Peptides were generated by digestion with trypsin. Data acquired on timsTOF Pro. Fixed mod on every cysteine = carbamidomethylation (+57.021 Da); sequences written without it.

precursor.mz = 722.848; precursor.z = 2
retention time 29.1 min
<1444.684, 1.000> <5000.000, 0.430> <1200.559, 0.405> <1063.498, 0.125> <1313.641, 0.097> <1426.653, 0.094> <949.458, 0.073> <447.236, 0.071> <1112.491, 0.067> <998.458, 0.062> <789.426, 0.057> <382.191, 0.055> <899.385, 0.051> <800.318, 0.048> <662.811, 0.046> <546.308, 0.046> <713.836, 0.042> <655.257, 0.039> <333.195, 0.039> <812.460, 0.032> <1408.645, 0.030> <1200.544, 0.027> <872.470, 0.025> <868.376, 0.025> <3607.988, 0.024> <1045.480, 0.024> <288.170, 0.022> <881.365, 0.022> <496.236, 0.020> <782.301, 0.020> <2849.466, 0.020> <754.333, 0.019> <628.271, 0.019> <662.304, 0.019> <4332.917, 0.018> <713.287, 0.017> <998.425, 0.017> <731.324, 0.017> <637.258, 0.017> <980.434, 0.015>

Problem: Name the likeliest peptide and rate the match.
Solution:
* MLHNCGSVVNWK: 0.99

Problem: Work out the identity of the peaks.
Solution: 333.195 y2, 382.191 b3, 447.236 y3, 496.236 b4, 546.308 y4, 713.287 b6, 713.836 precursor-H2O^2+, 782.301 b7-H2O, 789.426 y7, 800.318 b7, 899.385 b8, 949.458 y8, 980.434 b9-H2O, 998.458 b9, 1045.480 y9-H2O, 1063.498 y9, 1112.491 b10, 1200.559 y10, 1313.641 y11, 1444.684 precursor